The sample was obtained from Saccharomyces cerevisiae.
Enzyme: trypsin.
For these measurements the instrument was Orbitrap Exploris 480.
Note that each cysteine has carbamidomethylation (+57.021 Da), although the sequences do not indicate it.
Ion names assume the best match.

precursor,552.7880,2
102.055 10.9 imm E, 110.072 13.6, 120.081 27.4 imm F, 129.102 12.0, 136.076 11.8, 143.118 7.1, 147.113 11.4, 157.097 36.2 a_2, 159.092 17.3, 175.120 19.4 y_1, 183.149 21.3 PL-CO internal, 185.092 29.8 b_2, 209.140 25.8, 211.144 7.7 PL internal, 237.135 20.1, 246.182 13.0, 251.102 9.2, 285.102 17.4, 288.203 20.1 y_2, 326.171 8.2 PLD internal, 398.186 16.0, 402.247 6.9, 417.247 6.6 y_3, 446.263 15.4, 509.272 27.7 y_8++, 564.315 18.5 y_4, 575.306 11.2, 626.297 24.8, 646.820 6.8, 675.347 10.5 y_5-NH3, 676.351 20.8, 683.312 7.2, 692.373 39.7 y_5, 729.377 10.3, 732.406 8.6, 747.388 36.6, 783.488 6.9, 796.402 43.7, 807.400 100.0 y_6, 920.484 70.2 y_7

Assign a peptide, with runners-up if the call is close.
{"SPLDQFEIR": "99%"}

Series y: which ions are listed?
y1, y2, y3, y4, y5, y6, y7 and y8.